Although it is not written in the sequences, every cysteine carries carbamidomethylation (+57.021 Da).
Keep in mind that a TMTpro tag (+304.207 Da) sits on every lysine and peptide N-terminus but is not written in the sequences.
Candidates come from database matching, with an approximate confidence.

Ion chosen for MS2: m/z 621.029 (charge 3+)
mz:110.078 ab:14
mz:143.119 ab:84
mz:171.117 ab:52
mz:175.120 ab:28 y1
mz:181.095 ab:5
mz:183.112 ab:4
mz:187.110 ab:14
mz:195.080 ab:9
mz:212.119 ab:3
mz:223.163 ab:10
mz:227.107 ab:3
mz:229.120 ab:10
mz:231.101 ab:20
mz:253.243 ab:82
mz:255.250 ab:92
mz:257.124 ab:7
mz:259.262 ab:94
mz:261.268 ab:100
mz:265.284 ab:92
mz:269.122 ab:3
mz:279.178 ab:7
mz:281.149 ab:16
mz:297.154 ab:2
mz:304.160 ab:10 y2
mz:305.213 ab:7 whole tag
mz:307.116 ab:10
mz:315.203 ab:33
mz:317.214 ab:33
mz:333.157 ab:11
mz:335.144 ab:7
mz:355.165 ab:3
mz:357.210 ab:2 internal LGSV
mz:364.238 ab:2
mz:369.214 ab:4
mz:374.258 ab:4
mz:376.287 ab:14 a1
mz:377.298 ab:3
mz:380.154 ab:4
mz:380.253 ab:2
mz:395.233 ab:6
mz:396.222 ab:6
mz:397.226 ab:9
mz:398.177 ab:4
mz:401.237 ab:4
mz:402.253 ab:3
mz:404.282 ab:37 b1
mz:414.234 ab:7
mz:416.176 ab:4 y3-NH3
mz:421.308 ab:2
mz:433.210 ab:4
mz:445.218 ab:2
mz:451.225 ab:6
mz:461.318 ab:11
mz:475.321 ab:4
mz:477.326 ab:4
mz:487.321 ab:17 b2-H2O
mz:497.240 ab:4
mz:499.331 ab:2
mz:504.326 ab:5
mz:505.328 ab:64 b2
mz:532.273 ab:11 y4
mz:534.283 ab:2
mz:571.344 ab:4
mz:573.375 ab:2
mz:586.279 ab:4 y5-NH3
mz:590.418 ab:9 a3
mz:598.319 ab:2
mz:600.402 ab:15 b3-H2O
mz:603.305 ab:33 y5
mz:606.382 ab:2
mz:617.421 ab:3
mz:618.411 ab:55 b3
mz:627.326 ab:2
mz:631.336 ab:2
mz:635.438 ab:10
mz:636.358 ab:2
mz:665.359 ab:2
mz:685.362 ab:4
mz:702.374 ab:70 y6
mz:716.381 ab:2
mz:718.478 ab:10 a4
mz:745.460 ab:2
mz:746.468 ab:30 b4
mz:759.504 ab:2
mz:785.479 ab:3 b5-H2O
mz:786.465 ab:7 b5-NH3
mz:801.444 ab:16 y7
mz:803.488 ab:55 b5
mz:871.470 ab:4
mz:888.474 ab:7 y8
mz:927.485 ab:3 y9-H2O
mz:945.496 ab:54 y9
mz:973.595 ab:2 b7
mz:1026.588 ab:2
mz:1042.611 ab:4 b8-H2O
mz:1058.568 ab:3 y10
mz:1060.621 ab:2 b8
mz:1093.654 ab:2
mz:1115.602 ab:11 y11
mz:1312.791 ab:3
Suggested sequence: VTLQGLGSVVAVEER, confident
PTMs: only the fixed ones
Matched intensity: 38%
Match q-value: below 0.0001
Measured neutral mass: 1860.065 Da
Order not fixed by the main ion series: V12-E13

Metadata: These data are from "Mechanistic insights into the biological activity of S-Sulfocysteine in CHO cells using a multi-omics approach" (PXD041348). The specimen is from Cricetulus griseus. The sample: run type: fraction series; strain: CHO-K1 GS; material: cells; extract: tryptic peptides, high pH reversed-phase fraction; fraction: fraction 3. Enzymatic digestion was performed using trypsin. The instrument in this experiment was timsTOF Pro.